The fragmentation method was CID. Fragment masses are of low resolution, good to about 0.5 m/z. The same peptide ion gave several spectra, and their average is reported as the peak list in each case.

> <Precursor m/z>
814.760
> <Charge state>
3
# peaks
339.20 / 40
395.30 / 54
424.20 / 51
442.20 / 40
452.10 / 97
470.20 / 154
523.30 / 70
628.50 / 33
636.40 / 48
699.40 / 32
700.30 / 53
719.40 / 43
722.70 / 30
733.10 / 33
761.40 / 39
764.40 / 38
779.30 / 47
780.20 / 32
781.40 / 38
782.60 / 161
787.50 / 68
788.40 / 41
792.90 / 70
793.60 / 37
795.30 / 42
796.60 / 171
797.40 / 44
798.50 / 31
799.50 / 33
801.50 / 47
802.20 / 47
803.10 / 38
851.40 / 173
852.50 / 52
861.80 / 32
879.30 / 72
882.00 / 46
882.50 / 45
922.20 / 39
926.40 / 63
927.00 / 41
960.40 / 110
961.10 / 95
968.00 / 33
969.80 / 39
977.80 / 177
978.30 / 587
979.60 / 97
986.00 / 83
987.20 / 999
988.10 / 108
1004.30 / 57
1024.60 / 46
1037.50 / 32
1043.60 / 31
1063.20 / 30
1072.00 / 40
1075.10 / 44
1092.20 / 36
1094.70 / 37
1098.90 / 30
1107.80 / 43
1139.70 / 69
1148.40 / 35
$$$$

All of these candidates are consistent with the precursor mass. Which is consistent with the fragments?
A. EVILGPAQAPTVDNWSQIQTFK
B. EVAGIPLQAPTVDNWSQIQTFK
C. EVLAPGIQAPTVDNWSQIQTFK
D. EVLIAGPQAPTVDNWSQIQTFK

Candidate B: EVAGIPLQAPTVDNWSQIQTFK. Series b and y, matched ions: 10 for A, 14 for B, 10 for C and 10 for D.

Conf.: 99%
Explained peaks:
| m/z | ion |
|---|---|
| 395.30 | y3+ +TFK |
| 523.30 | y4+ +Q |
| 636.40 | y5+ +I |
| 764.40 | y6+ +Q |
| 851.40 | y7+ +S |
| 1037.50 | y8+ +W |
| 782.60 | y13++ |
| 882.00 | y15++ +QA |
| 987.20 | y17++ +PL |
| 1043.60 | y18++ +I |
| 1072.00 | y19++ +G |
| 470.20 | b5+ |
| 796.60 | b15++ |
| 960.40 | b18++ +SQI |
| 978.30 | y17-H2O++ or y17-NH3++ |
| 852.50 | y7+ isotope |